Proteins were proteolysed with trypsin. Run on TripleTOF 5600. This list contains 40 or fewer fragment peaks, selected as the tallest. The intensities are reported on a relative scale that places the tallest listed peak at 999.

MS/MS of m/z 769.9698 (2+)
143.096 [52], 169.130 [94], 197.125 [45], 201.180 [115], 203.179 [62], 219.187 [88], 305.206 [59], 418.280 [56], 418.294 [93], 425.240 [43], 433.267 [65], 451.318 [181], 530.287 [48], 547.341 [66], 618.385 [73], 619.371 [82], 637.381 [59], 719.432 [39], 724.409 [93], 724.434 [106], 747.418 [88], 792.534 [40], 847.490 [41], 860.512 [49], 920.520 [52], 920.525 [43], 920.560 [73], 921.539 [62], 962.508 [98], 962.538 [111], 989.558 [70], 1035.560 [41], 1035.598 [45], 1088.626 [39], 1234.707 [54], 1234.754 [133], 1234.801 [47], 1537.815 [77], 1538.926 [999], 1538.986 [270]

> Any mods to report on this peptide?
Yes. Modification list: an iTRAQ 8-plex tag on the N-terminus and an iTRAQ 8-plex tag on K8.

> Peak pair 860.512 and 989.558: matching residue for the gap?
Here the gap is 129.046, a match for glutamate (E) with its residue mass of 129.043.

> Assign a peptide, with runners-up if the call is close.
* [+304.2054]-LEAEIEVK[+304.2054] [confident, 99%]

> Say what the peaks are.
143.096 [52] unknown, 169.130 [94] unknown, 197.125 [45] unknown, 201.180 [115] unknown, 203.179 [62] unknown, 219.187 [88] unknown, 305.206 [59] unknown, 418.280 [56] unknown, 418.294 [93] b1, 425.240 [43] unknown, 433.267 [65] unknown, 451.318 [181] y1, 530.287 [48] unknown, 547.341 [66] b2, 618.385 [73] b3, 619.371 [82] unknown, 637.381 [59] unknown, 719.432 [39] unknown, 724.409 [93] unknown, 724.434 [106] unknown, 747.418 [88] b4, 792.534 [40] unknown, 847.490 [41] unknown, 860.512 [49] b5, 920.520 [52] unknown, 920.525 [43] unknown, 920.560 [73] unknown, 921.539 [62] y5, 962.508 [98] unknown, 962.538 [111] unknown, 989.558 [70] b6, 1035.560 [41] unknown, 1035.598 [45] unknown, 1088.626 [39] b7, 1234.707 [54] unknown, 1234.754 [133] unknown, 1234.801 [47] unknown, 1537.815 [77] unknown, 1538.926 [999] p, 1538.986 [270] unknown
Looks chimeric with: [+304.2054]-QSVVEDPVIDPVSGEK[+304.2054] (3+, m/z 769.43): b3 619.37, y3 637.38, b5 847.49, b6 962.51, y7 1035.56